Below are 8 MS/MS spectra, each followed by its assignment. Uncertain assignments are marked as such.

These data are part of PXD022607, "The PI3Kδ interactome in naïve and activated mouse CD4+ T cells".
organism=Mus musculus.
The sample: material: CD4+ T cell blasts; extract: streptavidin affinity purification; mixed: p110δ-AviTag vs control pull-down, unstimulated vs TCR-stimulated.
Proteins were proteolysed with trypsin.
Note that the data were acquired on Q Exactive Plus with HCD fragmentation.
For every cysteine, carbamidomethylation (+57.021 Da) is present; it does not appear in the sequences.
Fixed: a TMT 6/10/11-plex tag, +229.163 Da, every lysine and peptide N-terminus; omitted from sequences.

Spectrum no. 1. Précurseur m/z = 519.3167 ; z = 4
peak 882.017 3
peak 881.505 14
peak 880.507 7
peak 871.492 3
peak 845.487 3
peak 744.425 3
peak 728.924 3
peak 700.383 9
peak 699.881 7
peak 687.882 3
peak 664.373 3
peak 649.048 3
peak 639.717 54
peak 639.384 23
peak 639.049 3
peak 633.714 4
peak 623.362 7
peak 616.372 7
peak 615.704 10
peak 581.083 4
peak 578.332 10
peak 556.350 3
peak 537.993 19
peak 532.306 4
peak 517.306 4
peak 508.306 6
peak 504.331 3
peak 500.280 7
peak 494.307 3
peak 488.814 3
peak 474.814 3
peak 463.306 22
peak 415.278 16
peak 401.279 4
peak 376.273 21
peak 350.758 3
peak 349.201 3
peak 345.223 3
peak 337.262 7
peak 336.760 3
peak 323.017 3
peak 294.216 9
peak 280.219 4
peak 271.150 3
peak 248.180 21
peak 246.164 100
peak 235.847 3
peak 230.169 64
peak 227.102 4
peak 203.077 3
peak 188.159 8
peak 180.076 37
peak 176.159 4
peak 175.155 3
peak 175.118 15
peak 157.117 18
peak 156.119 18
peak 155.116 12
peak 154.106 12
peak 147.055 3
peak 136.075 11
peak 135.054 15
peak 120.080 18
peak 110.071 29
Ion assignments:
376.273 → y1
463.306 → y2
578.332 → y3
623.362 → y6^2
687.882 → y7^2
744.425 → y8^2
294.216 → b1^2
350.758 → b2^2
415.278 → b3^2
488.814 → b4^2
537.993 → b7^3
120.080 → immonium F
136.075 → immonium Y
230.169 → whole tag
Assignment: KIEFYKDSK
Estimated confidence: 0.70
Precursor neutral mass: 2073.238 Da

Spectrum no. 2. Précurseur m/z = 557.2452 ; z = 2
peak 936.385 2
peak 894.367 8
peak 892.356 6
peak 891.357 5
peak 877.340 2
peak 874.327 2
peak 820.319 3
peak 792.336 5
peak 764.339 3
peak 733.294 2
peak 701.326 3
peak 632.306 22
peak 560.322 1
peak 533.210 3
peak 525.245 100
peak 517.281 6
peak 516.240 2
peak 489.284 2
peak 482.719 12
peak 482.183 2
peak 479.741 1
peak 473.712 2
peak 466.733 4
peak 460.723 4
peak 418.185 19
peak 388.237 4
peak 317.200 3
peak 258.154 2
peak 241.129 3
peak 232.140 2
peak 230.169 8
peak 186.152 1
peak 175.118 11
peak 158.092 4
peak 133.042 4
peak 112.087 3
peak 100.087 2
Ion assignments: none made
Assignment: not identified
Precursor neutral mass: 1112.476 Da

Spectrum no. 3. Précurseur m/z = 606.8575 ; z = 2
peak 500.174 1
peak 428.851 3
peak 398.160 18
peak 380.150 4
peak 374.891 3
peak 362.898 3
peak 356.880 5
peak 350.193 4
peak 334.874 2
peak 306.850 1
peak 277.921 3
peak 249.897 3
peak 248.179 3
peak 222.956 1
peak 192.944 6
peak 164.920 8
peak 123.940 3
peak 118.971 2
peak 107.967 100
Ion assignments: none made
Assignment: unassigned
Precursor neutral mass: 1211.700 Da

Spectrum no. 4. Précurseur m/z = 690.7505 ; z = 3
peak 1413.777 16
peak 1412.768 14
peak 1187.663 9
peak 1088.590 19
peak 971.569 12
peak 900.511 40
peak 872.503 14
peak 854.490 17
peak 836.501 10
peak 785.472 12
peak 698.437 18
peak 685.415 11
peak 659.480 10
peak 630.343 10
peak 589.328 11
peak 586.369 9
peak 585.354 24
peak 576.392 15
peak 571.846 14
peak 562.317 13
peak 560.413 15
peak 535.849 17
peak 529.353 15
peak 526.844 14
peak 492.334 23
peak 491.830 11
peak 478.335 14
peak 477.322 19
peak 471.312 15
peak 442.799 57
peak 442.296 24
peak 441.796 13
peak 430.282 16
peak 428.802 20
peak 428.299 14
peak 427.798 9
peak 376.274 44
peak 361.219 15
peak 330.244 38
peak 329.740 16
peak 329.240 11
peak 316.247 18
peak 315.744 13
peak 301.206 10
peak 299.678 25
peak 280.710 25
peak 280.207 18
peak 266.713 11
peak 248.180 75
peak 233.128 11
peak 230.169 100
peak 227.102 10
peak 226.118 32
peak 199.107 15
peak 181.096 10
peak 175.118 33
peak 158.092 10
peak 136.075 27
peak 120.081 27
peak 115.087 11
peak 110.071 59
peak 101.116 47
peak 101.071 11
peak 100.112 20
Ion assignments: none made
Assignment: none found
Precursor neutral mass: 2069.230 Da

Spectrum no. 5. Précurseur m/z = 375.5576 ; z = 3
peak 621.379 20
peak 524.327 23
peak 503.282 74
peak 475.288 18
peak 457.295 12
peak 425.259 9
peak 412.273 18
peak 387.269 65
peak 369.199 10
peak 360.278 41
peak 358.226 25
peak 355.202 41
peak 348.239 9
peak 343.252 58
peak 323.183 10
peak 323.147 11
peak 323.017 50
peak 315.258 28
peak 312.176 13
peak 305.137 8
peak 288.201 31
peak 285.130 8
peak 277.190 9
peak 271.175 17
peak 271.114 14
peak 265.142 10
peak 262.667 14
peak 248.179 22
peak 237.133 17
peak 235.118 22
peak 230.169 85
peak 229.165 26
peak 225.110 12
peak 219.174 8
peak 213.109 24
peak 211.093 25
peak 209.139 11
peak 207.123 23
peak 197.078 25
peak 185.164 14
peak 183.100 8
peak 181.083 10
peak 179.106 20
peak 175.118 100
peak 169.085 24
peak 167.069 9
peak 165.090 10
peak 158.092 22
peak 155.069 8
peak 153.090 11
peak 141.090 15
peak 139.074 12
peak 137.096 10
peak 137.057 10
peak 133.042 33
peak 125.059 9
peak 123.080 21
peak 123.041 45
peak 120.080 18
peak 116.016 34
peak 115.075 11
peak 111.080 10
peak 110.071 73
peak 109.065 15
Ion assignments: none made
Assignment: no reliable match
Precursor neutral mass: 1123.651 Da

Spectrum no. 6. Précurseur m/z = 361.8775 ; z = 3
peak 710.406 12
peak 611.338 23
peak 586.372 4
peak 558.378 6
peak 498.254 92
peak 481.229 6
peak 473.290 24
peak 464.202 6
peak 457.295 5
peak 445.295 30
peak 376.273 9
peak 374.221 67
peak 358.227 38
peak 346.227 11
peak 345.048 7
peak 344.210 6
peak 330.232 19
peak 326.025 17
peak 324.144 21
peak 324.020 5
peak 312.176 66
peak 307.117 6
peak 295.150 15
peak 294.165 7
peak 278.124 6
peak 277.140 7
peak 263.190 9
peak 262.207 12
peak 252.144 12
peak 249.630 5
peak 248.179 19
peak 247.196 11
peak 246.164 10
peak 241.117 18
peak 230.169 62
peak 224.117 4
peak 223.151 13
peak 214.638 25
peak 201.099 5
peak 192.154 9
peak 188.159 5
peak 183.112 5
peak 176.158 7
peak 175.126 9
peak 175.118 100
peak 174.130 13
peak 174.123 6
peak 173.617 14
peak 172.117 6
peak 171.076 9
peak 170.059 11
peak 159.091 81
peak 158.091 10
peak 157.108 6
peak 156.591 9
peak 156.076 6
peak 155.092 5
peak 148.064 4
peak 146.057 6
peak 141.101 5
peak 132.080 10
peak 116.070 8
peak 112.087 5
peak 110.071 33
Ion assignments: none made
Assignment: unassigned
Precursor neutral mass: 1082.611 Da

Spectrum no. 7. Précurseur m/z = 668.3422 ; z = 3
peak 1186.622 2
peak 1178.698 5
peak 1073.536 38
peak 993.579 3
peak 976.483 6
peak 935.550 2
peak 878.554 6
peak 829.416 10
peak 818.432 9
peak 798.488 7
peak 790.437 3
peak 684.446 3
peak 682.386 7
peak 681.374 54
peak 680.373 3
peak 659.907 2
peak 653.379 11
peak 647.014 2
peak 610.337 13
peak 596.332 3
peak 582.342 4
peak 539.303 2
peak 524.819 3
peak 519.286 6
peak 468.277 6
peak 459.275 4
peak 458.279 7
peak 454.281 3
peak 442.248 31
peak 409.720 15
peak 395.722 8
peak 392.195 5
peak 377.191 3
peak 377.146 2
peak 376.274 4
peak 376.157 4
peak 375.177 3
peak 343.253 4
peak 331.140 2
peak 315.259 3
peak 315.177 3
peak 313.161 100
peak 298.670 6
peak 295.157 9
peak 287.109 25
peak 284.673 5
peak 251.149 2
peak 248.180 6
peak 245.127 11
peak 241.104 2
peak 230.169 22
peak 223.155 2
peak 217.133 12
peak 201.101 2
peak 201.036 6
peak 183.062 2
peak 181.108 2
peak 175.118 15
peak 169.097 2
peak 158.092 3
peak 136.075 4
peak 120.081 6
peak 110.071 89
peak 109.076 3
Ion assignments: none made
Assignment: unknown
Precursor neutral mass: 2002.005 Da

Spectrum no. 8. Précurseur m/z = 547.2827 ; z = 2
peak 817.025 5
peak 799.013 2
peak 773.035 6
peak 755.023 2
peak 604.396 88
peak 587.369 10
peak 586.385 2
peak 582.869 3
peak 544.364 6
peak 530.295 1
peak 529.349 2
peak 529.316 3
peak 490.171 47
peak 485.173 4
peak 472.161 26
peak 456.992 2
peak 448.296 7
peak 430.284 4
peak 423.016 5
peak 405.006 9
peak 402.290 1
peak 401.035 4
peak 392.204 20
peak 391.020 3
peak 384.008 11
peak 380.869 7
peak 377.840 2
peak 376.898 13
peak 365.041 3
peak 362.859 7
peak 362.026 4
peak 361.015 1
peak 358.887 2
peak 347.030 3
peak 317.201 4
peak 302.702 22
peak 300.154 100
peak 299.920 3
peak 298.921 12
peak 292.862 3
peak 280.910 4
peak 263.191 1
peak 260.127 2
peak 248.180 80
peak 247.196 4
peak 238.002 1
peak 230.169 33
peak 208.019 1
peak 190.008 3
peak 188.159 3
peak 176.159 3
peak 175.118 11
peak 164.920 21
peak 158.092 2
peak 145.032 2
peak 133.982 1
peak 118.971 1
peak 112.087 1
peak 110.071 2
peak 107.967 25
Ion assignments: none made
Assignment: unassigned
Precursor neutral mass: 1092.551 Da